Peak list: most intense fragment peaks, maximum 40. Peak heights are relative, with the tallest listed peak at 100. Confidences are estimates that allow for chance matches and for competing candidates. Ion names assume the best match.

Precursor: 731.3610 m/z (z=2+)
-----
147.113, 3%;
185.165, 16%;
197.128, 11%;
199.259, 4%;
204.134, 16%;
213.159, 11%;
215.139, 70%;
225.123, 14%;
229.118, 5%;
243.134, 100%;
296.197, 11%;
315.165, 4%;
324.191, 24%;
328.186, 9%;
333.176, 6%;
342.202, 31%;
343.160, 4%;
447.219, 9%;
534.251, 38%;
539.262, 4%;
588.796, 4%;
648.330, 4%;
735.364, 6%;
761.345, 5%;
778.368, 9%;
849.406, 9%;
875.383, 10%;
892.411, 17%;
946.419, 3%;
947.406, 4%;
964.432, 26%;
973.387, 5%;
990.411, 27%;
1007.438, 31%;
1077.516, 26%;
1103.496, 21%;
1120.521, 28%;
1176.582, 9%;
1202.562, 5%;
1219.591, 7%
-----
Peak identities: 147.113 [y1], 204.134 [y2], 333.176 [y3], 778.368 [y7], 892.411 [y8], 1007.438 [y9], 1120.521 [y10], 1219.591 [y11], 243.134 [b2], 342.202 [b3], 315.165 [y3-18], 761.345 [y7-17], 875.383 [y8-17], 990.411 [y9-17], 1103.496 [y10-17], 1202.562 [y11-17], 225.123 [b2-18], 324.191 [b3-18], 215.139 [a2], 185.165 [LV-28 internal], 213.159 [LV internal], 229.118 [LD internal], 328.186 [VLD internal], 343.160 [LDN internal]
Possible peptides:
1) ELVLDNSRSN[Deamidated]EGK - 85%
2) ELVLDNSR[Deamidated]SNEGK - 15%
PTMs: deamidation on N10
Formula: C59H100N18O25
Calculated monoisotopic mass: 1460.7107 Da
Intensity explained: 73%
Cleavages seen: 8 of 12
Protein: Acidic leucine-rich nuclear phosphoprotein 32 family member A (ANP32A, P39687)
Position in protein: 21-33
Neutral mass: 1460.707 Da
Stretches of unproven order: E1-L2, S7-N10

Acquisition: The specimen is from Homo sapiens. Proteolytic enzyme: trypsin. Fragmentation was done with HCD.